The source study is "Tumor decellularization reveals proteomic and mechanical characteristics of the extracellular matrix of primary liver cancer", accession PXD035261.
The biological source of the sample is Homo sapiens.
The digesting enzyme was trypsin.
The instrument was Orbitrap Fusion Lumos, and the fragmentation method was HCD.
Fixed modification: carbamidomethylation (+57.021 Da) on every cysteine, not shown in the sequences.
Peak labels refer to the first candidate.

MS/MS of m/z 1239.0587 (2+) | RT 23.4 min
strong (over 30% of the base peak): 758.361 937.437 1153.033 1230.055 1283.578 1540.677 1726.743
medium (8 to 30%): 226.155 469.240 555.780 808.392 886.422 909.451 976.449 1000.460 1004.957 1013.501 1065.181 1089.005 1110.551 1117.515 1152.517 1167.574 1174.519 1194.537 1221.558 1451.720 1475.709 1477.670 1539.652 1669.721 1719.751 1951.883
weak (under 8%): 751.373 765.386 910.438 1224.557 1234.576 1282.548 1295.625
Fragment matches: 1540.677 (y16) | 1153.033 (y25++) | 937.437 (b11) | 1726.743 (y18) | 1283.578 (y13) | 758.361 (y7) | 1230.055 (precursor-H2O++) | 1089.005 (y23++) | 1004.957 (y21++) | 976.449 (y20++) | 1194.537 (b14) | 1117.515 (y24++) | 1719.751 (b20) | 1951.883 (y20) | 226.155 (internal PK) | 1000.460 (y10) | 1669.721 (y17) | 808.392 (b10) | 886.422 (y9) | 751.373 (b9)
Peptide call: GDAGPAGPKGEP(ox)GSPGENGAP(ox)GQMGPR
Conf.: very low
Next best: GDAGPAGPKGEP(ox)GSPGENGAPGQM(ox)GPR, very low
Positional isomers that this scan does not fully resolve.